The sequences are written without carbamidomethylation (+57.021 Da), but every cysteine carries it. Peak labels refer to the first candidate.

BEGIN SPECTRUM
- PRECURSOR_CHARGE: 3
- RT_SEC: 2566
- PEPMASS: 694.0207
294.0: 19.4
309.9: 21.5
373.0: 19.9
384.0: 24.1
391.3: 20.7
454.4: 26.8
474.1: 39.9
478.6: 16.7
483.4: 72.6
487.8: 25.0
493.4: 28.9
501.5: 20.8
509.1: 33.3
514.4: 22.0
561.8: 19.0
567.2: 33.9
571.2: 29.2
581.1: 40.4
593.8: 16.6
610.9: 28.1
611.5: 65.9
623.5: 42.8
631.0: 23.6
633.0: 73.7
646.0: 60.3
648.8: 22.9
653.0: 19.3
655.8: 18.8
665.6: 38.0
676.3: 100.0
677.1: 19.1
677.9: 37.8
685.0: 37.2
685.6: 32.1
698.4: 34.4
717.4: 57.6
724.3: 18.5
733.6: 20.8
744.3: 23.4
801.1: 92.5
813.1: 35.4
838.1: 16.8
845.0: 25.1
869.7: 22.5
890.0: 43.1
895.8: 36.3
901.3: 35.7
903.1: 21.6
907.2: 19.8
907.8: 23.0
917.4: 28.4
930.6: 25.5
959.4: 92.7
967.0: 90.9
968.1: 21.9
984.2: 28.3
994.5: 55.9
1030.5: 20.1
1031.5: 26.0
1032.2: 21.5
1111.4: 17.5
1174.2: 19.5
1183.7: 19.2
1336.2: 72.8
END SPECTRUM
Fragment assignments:
y7++	454.4
y9++	567.2
y10++	610.9
y12++	724.3
y16++	930.6
y17++	959.4
b9++	474.1
b13++	717.4
b16++	895.8
y6 or b7-NH3	744.3
Best candidate: YGVEAIQVSPEYPMLIDR (prob. 0.90)
Modified residues: none
Formula: C94H146N22O29S
Precursor mass error: +2.7 ppm
Share of listed intensity explained: 17%
Cleavages seen: 8 of 17
Neutral mass: 2079.040 Da

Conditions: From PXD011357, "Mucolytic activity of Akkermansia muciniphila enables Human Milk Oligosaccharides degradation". Sampled organism(s): Akkermansia muciniphila ATCC BAA-835. Sample details: strain: Muc T (ATCC BAA-835); material: cells; genotype: wild type; medium: basal medium with 0.5% purified mucin; time: 15 h. Proteins were proteolysed with trypsin. For these measurements the instrument was LTQ Orbitrap and fragmentation was done by CID. Fragment m/z values are accurate only to about 0.5.